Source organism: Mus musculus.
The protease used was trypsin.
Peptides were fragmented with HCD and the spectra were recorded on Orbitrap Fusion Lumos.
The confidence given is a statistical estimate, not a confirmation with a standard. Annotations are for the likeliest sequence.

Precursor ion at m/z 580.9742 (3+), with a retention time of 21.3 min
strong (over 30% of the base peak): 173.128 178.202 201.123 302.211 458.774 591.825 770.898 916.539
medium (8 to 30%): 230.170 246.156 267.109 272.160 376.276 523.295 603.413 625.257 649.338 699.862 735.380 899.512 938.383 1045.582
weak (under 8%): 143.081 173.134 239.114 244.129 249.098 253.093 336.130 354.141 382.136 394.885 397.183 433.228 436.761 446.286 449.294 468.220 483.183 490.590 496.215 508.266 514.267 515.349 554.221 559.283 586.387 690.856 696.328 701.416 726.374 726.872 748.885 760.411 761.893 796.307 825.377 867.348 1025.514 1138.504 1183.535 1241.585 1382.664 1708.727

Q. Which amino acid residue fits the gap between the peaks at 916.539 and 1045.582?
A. The interval measures 129.043 and matches glutamate (E), residue mass 129.043.

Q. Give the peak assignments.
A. y(1) (376.276); y(3) (603.413); y(3)^2+ (302.211); y(6) (916.539); y(6)^2+ (458.774); y(7) (1045.582); y(7)^2+ (523.295); y(8)^2+ (591.825); y(9)^2+ (649.338); y(10)^2+ (699.862); y(11)^2+ (735.380); y(11)^3+ (490.590); y(12)^2+ (770.898); y(12)^3+ (514.267); b(2) (201.123); b(3) (272.160); b(7) (696.328); b(8) (825.377); b(11) (1138.504); y(2)-NH3 (515.349); y(3)-NH3 (586.387); y(4)-NH3 (701.416); y(6)-NH3 (899.512); y(10)-H2O^2+ (690.856); y(11)-H2O^2+ (726.374); y(11)-NH3^2+ (726.872); y(12)-H2O^2+ (761.893); a(2) (173.128); internal AA (143.081); internal HE-CO (239.114); internal AAT (244.129); internal HE-H2O (249.098); internal DH (253.093); internal HE (267.109); internal TDH-H2O (336.130); internal TDH (354.141); internal DHE (382.136); internal TDHE (483.183); tag ion (230.170)

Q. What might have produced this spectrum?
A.
* SIAATDHEPTDARK[+229.1629] (confidence 99%)